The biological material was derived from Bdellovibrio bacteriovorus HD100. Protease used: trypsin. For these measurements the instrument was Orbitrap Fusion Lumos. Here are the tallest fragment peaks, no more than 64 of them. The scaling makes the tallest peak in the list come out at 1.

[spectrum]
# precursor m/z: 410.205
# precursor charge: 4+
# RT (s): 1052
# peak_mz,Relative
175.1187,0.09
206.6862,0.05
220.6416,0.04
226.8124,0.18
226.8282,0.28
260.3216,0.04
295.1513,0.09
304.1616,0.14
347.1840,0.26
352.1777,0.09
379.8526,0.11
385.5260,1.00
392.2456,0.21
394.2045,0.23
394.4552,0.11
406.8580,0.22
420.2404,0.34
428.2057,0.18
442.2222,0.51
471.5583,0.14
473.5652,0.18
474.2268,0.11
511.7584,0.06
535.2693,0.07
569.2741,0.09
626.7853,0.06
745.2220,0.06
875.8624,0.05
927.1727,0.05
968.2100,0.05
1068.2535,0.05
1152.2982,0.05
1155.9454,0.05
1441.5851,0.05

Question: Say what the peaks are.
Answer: 175.1187 [y(1)]; 304.1616 [y(2)]; 295.1513 [y(4)(2+)]; 352.1777 [y(5)(2+)]; 474.2268 [y(7)(2+)]; 406.8580 [y(9)(3+)]; 420.2404 [b(1)]; 535.2693 [b(2)]; 442.2222 [y(7)-CH4SO(2+)]; 392.2456 [a(1)]; 394.2045 [precursor-CH4SO(4+)]; 394.4552 [precursor-CH4SO(4+) iso1]

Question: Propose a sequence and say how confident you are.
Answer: [TMTpro]-DDRPM[Oxidation]NREER
Match confidence: almost certain

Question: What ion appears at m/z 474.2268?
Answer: m/z 474.2268 is identified as y(7)(2+), representing the last 7 residues (PMNREER), charge 2+.

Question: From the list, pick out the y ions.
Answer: y1, y2, y4, y5, y7 and y9.

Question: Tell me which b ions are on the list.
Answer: b1 and b2.